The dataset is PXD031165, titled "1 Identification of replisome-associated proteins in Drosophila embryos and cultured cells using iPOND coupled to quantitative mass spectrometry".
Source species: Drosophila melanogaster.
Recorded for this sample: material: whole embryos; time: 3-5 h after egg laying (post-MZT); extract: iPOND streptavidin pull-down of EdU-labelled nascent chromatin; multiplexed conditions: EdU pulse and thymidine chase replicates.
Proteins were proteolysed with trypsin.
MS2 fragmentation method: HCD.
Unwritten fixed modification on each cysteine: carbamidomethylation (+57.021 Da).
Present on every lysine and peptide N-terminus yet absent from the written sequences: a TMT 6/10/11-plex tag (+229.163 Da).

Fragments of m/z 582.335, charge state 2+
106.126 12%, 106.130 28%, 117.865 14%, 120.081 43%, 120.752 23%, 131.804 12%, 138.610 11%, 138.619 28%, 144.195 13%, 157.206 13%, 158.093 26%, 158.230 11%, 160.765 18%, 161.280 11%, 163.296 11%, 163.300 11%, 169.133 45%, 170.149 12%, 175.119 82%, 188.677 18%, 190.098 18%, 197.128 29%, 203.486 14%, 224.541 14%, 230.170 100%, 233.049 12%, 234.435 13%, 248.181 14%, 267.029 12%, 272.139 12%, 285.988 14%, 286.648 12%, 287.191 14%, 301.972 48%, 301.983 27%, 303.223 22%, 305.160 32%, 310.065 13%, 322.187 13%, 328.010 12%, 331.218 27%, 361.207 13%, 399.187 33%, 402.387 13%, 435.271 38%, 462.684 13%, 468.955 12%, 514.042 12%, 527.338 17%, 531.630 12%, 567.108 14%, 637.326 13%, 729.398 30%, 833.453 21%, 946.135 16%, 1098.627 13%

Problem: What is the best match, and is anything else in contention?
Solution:
  TPVSDIFR, 98%

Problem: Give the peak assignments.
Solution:
mz,ion
120.081,F immonium
158.093,y1-NH3
175.119,y1
230.170,whole tag
303.223,a1
305.160,y2-NH3
322.187,y2
331.218,b1
399.187,internal-PVSD
435.271,y3
527.338,b3
637.326,y5
729.398,b5
833.453,y7